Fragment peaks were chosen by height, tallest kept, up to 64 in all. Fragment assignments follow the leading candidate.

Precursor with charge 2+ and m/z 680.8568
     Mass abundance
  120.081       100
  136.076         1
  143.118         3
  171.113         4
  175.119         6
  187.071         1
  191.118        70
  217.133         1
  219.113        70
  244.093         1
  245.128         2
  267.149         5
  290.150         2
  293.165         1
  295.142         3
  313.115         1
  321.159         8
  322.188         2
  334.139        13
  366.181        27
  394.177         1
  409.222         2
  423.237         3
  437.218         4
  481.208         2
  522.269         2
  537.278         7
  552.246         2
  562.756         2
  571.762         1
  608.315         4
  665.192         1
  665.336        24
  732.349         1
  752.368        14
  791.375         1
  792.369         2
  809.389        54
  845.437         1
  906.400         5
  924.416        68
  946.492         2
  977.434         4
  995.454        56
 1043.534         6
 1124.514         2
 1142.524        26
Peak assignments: {"732.349": "y7", "845.437": "y8", "946.492": "y9", "1043.534": "y10", "522.269": "y10 2+", "171.113": "b2", "143.118": "a2", "120.081": "imm F"}
Possible peptides:
1) AVFPTLEEQAAGK (prob. 90%)
PTMs: none
Intensity explained: 19%
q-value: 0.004
Precursor neutral mass: 1359.699 Da
Probably co-isolated: AFFADGSGANTFR, charge 2, m/z 680.82; its peaks: y1 175.119, b2 219.113, y2 322.188, b3 366.181, y3 423.237, b4 437.218, y4 537.278, b5 552.246, y5 608.315, y6 665.336, y7 752.368, y8 809.389, y9 924.416, y10 995.454, y11 1142.524

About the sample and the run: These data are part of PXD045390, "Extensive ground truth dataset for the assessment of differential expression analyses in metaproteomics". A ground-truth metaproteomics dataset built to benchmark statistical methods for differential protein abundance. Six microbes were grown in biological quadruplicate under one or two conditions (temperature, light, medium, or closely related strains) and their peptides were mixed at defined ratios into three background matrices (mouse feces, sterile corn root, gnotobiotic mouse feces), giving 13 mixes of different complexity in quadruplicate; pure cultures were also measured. The proteins were cleaved with trypsin. How were the spectra acquired? On Orbitrap Exploris 480, using HCD.